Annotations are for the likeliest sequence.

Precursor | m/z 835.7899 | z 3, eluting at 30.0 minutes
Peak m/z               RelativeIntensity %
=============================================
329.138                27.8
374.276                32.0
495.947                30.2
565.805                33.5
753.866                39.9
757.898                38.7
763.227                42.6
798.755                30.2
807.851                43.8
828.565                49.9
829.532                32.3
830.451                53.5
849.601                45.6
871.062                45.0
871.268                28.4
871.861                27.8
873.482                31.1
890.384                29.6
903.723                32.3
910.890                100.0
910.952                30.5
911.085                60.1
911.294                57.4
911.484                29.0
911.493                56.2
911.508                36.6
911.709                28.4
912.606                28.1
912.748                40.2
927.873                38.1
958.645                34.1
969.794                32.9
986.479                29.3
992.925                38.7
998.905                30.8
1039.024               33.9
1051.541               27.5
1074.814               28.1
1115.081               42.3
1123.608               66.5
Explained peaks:
* 753.866 = b(13)++
* 829.532 = y(8)
* 374.276 = y(3)
Best match: FLGDEETVRKAMEAVAAQGKVKK
Assignment confidence: 60%
Lower-ranked matches: n/a

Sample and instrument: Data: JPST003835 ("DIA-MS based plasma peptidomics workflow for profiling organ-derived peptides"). The sample was taken from Mus musculus. The study builds a DIA-MS peptidomics workflow for mouse plasma, using organ-derived peptides to make empirical spectral libraries. Peptide extracts from plasma and eleven organs were acquired by DDA and DIA, used to build libraries, and then applied to plasma DIA data. Endogenous peptide extraction from mouse plasma (6 µL equivalent) and organs (400 µg equivalent); timsTOF HT LC-MS with DDA and DIA acquisition; some liver DDA runs compare precursor charge ranges 1-5 and 2-5. Sample conditions: material: cerebellum; extract: endogenous peptide extract. No protease was used to prepare these peptides. The instrument in this experiment was timsTOF HT.